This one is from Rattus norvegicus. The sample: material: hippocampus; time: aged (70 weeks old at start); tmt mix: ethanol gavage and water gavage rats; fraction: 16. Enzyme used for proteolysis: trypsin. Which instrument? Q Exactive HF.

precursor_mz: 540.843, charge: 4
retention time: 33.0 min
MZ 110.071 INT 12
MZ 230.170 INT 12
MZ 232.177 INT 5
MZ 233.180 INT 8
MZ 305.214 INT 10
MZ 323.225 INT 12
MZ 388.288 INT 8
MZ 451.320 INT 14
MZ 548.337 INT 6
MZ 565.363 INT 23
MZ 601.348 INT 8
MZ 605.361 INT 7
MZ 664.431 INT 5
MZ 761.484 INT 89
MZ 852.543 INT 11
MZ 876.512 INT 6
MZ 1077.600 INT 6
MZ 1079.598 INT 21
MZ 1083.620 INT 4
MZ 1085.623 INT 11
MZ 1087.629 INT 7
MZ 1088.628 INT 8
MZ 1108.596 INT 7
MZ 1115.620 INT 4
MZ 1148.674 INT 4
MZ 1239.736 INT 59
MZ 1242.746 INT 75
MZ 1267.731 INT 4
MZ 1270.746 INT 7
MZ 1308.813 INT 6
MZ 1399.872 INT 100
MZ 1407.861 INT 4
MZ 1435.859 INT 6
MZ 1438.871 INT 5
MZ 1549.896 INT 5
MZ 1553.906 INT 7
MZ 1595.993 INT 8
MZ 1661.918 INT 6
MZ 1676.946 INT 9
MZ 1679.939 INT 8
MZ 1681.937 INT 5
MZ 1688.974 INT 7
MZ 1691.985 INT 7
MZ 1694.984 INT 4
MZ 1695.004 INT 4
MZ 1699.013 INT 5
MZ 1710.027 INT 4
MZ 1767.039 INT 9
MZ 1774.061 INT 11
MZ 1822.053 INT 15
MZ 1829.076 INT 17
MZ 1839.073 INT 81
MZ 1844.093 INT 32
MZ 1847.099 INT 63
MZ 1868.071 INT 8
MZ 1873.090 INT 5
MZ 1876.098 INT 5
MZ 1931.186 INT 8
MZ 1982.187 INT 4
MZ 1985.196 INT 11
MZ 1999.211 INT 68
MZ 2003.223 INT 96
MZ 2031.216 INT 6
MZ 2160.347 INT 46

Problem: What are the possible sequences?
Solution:
1. (tmtpro)-K(tmtpro)DK(tmtpro)DPVNK(tmtpro) - 99%

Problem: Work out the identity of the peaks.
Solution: whole tag (305.214), y1 (451.320), y2-NH3 (548.337), y2 (565.363), y3 (664.431), y4 (761.484), b2 (852.543), y5 (876.512), y6 (1308.813), b4 (1399.872), b6 (1595.993), b7 (1710.027), precursor (2160.347)

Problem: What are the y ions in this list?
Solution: y1, y2, y3, y4, y5 and y6.

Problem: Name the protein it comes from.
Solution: Small ribosomal subunit protein eS25 (Rps25, P62853), residues 18 to 25 (not unique: other genes encoding it, 2).

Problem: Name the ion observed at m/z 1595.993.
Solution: m/z: 1595.993 | Ion: b6 | Description: the first 6 residues (KDKDPV), charge 1+

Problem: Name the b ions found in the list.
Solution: b2, b4, b6 and b7.